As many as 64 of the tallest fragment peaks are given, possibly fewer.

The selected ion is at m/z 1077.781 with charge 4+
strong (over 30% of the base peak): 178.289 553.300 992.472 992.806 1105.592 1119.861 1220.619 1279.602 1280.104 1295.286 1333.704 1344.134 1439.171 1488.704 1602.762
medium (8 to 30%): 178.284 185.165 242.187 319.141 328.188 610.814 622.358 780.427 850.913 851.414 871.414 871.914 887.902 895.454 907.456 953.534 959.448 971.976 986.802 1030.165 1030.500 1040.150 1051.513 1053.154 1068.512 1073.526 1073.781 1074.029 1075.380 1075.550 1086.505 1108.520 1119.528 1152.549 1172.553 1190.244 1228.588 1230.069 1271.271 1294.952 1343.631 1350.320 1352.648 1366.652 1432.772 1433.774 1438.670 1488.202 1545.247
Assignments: 622.358 y(5), 780.427 y(7), 895.454 y(8), 1105.592 y(10), 553.300 y(10)²⁺, 1220.619 y(11), 610.814 y(11)²⁺, 1333.704 y(12), 1432.772 y(13), 850.913 b(15)²⁺, 907.456 b(16)²⁺, 971.976 b(17)²⁺, 1108.520 b(20)²⁺, 1172.553 b(21)²⁺, 1230.069 b(22)²⁺, 1279.602 b(23)²⁺, 1343.631 b(24)²⁺, 1438.670 b(25)²⁺, 959.448 b(25)³⁺, 1488.202 b(26)²⁺, 992.472 b(26)³⁺, 1030.165 b(27)³⁺, 1068.512 b(28)³⁺, 242.187 y(2)-H2O, 1073.526 precursor-NH3⁴⁺, 319.141 internal QW(+3.99), 328.188 internal VID, 851.414 b(15)²⁺ iso1, 992.806 b(26)³⁺ iso1, 1030.500 b(27)³⁺ iso1, 1073.781 precursor-NH3⁴⁺ iso1, 1074.029 precursor-NH3⁴⁺ iso2, 1280.104 b(23)²⁺ iso1, 1344.134 b(24)²⁺ iso1, 1433.774 y(13) iso1, 1439.171 b(25)²⁺ iso1, 1488.704 b(26)²⁺ iso1
Candidate: KSYPQHTIITEESGELEGTDQDVQW(+3.99)VIDPLDGTTNFIK
Probability correct: 40%

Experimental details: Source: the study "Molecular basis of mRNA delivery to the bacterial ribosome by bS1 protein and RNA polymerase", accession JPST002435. Sample species: Escherichia coli. The sample: fraction: peptide SEC fraction 5. enzyme=trypsin. Instrument used: Orbitrap Fusion Lumos. Fragmentation used: HCD.